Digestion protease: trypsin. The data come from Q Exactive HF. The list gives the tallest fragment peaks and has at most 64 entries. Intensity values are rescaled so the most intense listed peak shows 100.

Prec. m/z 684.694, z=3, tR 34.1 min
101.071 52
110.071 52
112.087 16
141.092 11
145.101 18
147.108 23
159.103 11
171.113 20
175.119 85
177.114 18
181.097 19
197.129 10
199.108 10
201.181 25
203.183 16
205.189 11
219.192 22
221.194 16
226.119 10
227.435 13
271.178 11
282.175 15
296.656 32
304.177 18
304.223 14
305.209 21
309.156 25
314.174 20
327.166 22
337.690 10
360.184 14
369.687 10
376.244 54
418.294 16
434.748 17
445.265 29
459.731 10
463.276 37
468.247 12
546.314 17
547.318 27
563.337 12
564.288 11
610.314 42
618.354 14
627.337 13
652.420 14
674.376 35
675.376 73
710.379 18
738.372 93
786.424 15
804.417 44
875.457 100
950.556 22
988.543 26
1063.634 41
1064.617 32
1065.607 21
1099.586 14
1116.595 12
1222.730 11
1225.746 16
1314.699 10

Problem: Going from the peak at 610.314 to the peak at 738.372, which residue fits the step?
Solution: Difference 128.058, in line with glutamine (Q) (residue mass 128.059).

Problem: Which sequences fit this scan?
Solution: [iTRAQ8plex]-ASM[Oxidation]QPTQIAEGAGITTR (99%)

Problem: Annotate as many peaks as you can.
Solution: imm. Q (101.071), imm. R-NH3 (112.087), int. GI (171.113), y1+ (175.119), int. PT-H2O (181.097), int. PT (199.108), int. QP (226.119), tag ion (305.209), int. QPT-H2O (309.156), int. QPT (327.166), y3-NH3+ (360.184), b1+ (376.244), b2-H2O+ (445.265), b2+ (463.276), b3-CH4SO+ (546.314), y5+ (547.318), b3+ (610.314), y6+ (618.354), b4-CH4SO+ (674.376), y7+ (675.376), a4+ (710.379), b4+ (738.372), y8+ (804.417), y9+ (875.457), y10+ (988.543), y11+ (1116.595), y13+ (1314.699)

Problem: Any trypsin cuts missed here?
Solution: The peptide contains none.

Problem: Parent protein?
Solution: Nuclear mitotic apparatus protein 1 (NUMA1, A0A452DV52), residues 1975 to 1991; number of other genes with the same peptide: 6.

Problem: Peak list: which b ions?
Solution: b1, b2, b3 and b4.

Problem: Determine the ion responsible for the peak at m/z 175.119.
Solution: Assignment for m/z 175.119: y1+, i.e. the last residue (R), charge 1+.